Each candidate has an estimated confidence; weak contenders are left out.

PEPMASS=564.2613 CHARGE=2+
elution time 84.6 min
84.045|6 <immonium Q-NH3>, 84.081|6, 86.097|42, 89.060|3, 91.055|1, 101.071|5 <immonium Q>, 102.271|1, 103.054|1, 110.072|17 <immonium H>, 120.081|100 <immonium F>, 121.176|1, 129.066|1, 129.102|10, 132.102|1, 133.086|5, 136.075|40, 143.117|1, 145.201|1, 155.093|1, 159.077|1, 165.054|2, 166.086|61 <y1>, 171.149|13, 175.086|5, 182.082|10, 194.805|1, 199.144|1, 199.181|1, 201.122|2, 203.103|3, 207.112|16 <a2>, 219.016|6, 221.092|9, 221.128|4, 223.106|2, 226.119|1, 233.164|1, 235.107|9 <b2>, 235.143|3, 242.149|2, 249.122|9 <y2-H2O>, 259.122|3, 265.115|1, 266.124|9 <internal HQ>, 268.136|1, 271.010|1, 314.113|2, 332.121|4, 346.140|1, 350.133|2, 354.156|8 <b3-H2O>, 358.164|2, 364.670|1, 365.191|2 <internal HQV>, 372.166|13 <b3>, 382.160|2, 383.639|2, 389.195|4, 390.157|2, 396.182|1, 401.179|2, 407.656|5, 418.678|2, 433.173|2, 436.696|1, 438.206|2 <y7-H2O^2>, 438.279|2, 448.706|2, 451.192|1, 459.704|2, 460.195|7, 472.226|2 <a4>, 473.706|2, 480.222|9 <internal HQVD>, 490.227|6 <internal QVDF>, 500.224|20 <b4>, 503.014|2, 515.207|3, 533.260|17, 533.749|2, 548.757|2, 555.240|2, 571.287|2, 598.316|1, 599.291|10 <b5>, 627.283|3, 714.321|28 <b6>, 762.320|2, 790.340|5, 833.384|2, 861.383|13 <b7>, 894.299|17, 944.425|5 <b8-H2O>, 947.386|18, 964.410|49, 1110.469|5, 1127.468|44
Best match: SFHQVDFTF [high, 99%]
Molecular formula: C54H70N12O15
Mass error: -0.3 ppm
Share of listed intensity explained: 45%
Backbone bonds with an ion: 7 of 8
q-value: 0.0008
Protein: Tumor necrosis factor alpha-induced protein 8-like protein 1 (TNFAIP8L1, Q8WVP5)
Organism: Homo sapiens

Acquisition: The biological source of the sample is Homo sapiens. Prep note: protease digestion skipped. Mass spectrometer used: orbitrap.